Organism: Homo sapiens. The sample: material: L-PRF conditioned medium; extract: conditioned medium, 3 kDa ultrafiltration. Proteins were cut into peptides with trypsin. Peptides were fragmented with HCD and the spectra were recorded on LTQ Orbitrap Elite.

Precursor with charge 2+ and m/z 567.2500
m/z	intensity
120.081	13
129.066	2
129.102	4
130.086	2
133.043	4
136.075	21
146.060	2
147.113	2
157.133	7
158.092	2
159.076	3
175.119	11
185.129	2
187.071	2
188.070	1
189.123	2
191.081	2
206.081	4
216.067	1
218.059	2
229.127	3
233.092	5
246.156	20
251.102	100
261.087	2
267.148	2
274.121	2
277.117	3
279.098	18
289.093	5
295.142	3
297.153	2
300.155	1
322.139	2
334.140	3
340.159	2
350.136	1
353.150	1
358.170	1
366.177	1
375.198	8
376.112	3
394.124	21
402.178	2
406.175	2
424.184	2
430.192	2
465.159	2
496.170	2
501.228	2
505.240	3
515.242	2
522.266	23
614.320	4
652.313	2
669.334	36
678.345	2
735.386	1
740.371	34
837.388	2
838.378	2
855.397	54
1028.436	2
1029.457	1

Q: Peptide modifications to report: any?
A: None.

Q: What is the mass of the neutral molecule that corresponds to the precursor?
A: 1132.485 Da, which is the difference m/z − 1.00728 multiplied by 2.

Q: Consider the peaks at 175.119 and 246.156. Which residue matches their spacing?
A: Spacing 71.037 -> alanine (A), residue mass 71.037.

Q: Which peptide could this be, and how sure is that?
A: DYDAFFEAR, 0.99

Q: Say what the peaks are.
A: 175.119: y1+ | 246.156: y2+ | 375.198: y3+ | 522.266: y4+ | 669.334: y5+ | 740.371: y6+ | 855.397: y7+ | 279.098: b2+ | 394.124: b3+ | 465.159: b4+ | 158.092: y1-NH3+ | 229.127: y2-NH3+ | 358.170: y3-NH3+ | 505.240: y4-NH3+ | 652.313: y5-NH3+ | 837.388: y7-H2O+ | 838.378: y7-NH3+ | 261.087: b2-H2O+ | 376.112: b3-H2O+ | 251.102: a2+ | 159.076: internal-DA-CO | 187.071: internal-DA | 267.148: internal-FF-CO | 277.117: internal-FE | 295.142: internal-FF | 334.140: internal-DAF | 350.136: internal-YDA | 406.175: internal-FFE-H2O | 424.184: internal-FFE | 120.081: immonium F | 136.075: immonium Y